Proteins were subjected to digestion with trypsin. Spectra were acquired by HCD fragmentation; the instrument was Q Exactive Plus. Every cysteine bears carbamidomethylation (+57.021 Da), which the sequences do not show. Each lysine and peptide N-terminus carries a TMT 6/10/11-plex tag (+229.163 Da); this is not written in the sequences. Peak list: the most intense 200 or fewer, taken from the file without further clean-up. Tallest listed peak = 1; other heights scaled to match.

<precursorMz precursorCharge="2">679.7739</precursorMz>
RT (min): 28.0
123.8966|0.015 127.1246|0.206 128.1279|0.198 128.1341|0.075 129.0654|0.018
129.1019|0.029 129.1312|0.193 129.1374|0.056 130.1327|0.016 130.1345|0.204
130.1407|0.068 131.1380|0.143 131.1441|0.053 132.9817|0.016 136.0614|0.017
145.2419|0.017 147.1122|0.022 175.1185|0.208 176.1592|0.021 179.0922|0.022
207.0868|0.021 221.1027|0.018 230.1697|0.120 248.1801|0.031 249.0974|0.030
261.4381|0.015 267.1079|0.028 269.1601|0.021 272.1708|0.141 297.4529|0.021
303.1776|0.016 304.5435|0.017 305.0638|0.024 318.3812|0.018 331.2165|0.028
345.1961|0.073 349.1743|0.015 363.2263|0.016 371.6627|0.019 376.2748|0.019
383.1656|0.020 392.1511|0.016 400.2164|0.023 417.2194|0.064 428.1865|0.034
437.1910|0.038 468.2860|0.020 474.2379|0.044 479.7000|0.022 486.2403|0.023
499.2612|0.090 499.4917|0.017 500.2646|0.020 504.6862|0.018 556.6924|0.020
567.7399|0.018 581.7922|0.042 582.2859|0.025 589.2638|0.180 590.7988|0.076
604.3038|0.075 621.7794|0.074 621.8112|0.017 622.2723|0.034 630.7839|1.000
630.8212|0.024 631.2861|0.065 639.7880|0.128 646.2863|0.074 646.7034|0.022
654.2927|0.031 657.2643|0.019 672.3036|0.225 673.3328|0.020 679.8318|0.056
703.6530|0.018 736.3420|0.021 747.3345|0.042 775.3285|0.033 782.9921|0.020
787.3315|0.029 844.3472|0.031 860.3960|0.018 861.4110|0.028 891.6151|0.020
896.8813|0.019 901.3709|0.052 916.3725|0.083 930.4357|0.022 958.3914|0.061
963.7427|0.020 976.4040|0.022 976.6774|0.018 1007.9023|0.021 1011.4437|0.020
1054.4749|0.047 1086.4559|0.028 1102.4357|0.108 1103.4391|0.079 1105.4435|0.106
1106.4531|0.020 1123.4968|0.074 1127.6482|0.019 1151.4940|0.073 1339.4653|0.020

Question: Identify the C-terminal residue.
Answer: Residue: arginine (R).

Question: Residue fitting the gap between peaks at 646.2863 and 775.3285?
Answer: For a gap of 129.0422, the match is glutamate (E), with residue mass 129.0426.

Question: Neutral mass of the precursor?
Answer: 1357.533 Da, obtained as 2 × (m/z − 1.00728).

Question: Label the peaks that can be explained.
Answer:
175.1185  y1
303.1776  y2
417.2194  y4
345.1961  b1
474.2379  b2
589.2638  b3
646.2863  b4
775.3285  b5
486.2403  y5-H3PO4
672.3036  y7-H3PO4
787.3315  y8-H3PO4
916.3725  y9-H3PO4
844.3472  b6-H3PO4
901.3709  b7-H3PO4
958.3914  b8-H3PO4
1086.4559  b9-H3PO4
747.3345  a5
630.7839  precursor-H3PO4^2
230.1697  whole tag
127.1246  reporter
128.1279  reporter
128.1341  reporter
129.1312  reporter
129.1374  reporter
130.1327  reporter
130.1345  reporter
130.1407  reporter
131.1380  reporter
131.1441  reporter
631.2861  precursor-H3PO4^2 isotope

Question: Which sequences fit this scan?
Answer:
  DEDGES(ph)GGQR [firm]